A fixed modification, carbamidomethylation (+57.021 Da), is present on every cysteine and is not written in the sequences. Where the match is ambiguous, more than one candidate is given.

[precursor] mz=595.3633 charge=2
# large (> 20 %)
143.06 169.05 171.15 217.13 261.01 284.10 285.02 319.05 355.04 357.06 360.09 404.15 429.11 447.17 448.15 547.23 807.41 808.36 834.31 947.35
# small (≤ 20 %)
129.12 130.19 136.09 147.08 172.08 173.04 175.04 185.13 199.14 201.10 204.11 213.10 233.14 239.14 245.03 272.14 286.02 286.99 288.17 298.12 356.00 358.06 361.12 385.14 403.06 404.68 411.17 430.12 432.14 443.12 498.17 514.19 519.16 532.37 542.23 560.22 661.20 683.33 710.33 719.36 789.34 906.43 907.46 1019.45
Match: AVLVPYVSITK
Probability correct: 99%
Also possible: n/a
Modified residues: none
Elemental formula: C57H96N12O15
Error: +0.2 ppm
Matched intensity: 41%
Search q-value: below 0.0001
Protein: D-galactose/methyl-galactoside binding periplasmic protein MglB (Tery_0801, Q117V6)
Marked peaks: 147.08 (y1) | 361.12 (y3) | 448.15 (y4) | 547.23 (y5) | 710.33 (y6) | 807.41 (y7) | 404.15 (y7^2+) | 906.43 (y8) | 1019.45 (y9) | 171.15 (b2) | 284.10 (b3) | 129.12 (y1-H2O) | 789.34 (y7-H2O) | 143.06 (a2) | 136.09 (immonium Y) | 808.36 (y7 isotope)

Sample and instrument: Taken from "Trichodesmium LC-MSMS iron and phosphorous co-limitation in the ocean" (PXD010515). The specimen is from Trichodesmium erythraeum IMS101. Sample details: strain: IMS101. The digestion used trypsin. Acquisition instrument: Orbitrap Fusion. MS2 resolution: low (0.5 m/z tolerance).